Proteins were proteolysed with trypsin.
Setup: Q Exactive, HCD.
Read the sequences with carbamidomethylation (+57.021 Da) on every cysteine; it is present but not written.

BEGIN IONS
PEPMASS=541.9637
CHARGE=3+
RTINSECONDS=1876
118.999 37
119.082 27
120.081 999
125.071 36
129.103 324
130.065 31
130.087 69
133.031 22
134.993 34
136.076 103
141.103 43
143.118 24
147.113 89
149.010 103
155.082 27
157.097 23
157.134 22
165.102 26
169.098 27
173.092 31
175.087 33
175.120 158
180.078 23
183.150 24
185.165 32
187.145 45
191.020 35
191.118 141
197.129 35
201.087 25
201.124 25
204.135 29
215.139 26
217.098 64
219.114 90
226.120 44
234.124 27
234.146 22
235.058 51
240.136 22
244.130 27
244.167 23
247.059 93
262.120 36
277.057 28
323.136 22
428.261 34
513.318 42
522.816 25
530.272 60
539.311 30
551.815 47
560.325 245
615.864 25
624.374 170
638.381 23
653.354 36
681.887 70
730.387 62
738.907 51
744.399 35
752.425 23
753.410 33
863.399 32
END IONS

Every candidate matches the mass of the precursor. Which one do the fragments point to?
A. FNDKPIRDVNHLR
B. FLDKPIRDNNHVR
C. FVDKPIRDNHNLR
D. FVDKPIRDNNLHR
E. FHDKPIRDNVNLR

Final answer: A, FNDKPIRDVNHLR. Series b and y, matched ions: 9 for A, 2 for B, 4 for C, 4 for D and 3 for E.

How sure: high
Explained peaks: {"y(1)": 175.12, "y(4)": 539.31, "y(5)": 638.38, "y(6)": 753.41, "y(9)++": 560.33, "y(10)++": 624.37, "y(11)++": 681.89, "y(12)++": 738.91, "b(2)": 262.12, "y(9)-NH3++": 551.82, "y(10)-NH3++": 615.86, "y(12)-NH3++": 730.39, "a(2)": 234.12, "DK internal": 244.13, "imm(F)": 120.08}